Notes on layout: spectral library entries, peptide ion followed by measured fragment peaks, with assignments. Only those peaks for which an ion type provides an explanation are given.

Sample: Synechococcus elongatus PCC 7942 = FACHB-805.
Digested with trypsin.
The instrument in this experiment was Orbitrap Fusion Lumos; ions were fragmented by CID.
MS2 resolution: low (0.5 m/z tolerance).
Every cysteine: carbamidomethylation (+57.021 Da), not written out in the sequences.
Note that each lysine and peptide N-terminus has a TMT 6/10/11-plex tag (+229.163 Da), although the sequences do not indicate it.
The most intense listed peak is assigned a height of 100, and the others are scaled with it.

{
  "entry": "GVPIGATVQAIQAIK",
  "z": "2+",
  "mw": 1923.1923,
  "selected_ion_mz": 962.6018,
  "MZ": [1550.0, 1549.0, 1540.1, 1538.9, 1436.9, 1436.0, 1364.8, 1329.8, 1328.9, 1271.7, 1237.8, 1236.8, 1201.9, 1200.9, 1124.7, 1123.7, 1099.8, 1053.7, 1052.7, 1001.8, 1000.7, 953.8, 924.7, 873.5, 872.6, 826.6, 825.6, 810.6, 802.6, 801.6, 724.5, 689.6, 688.5, 653.4, 596.4, 560.4, 490.5, 489.4, 483.4, 387.3, 386.2, 376.3, 358.2, 287.1],
  "rel": [23, 19, 80, 100, 13, 19, 15, 27, 33, 10, 11, 34, 16, 36, 13, 24, 17, 13, 22, 10, 30, 36, 15, 13, 26, 10, 20, 16, 11, 26, 30, 11, 48, 15, 22, 34, 10, 25, 10, 17, 67, 36, 26, 13],
  "ion": ["b14 13C", "b14", "y13 13C", "y13", "b13 13C", "b13", "b12", "y11 13C", "y11", "y10", "b11 13C", "b11", "y9 13C", "y9", "b10 13C", "b10", "y8", "b9 13C", "b9", "y7 13C", "y7", "precursor-H2O^2", "b8", "y6 13C", "y6", "b7 13C", "b7", "y14-H2O^2", "y5 13C", "y5", "b6", "y4 13C", "y4", "b5", "b4", "y3", "y2 13C", "y2", "b3", "b2 13C", "b2", "y1", "a2 or y1-H2O", "b1"]
}
Est. probability: 0.99

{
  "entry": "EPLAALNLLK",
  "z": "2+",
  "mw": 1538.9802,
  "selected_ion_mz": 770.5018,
  "MZ": [1182.9, 1181.9, 1165.8, 1164.8, 1051.8, 972.8, 971.7, 938.6, 901.7, 900.7, 829.7, 824.5, 717.6, 716.5, 712.6, 711.5, 698.5, 683.5, 641.5, 640.5, 602.6, 569.4, 541.4, 489.4, 376.3, 359.2, 331.3],
  "rel": [68, 100, 14, 17, 15, 15, 19, 13, 15, 35, 27, 12, 15, 44, 19, 34, 13, 11, 14, 37, 13, 17, 12, 29, 47, 64, 21],
  "ion": ["y9 13C", "y9", "b9 13C", "b9", "b8", "y7 13C", "y7", "b7", "y6 13C", "y6", "y5", "b6", "y4 13C", "y4", "b5 13C", "b5", "y4-H2O", "a5", "b4 13C", "b4", "y3", "b3", "a3", "y2", "y1", "b1", "a1"]
}
Est. probability: 0.90

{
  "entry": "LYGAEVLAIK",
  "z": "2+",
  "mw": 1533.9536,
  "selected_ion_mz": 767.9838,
  "MZ": [1192.7, 1159.8, 1047.5, 1046.6, 1029.7, 975.6, 973.6, 972.7, 902.7, 901.6, 863.5, 862.5, 772.6, 746.5, 745.4, 674.7, 673.5, 634.4, 606.4, 563.3, 561.3, 560.4, 506.3, 490.3, 489.3, 488.3, 478.4, 376.2, 343.2, 315.3],
  "rel": [100, 43, 10, 65, 57, 69, 9, 18, 8, 37, 8, 70, 21, 16, 40, 11, 69, 54, 15, 32, 13, 69, 46, 9, 44, 10, 9, 69, 54, 26],
  "ion": ["y9", "b9", "b8 13C", "b8", "y8", "b7", "y7 13C", "y7", "y6 13C", "y6", "b6 13C", "b6", "y5", "b5-H2O 13C", "b5-H2O", "y4 13C", "y4", "b4", "a4", "b3", "y3 13C", "y3", "b2", "y2 13C", "y2", "b2-H2O", "a2", "y1", "b1", "a1"]
}
Est. probability: 0.99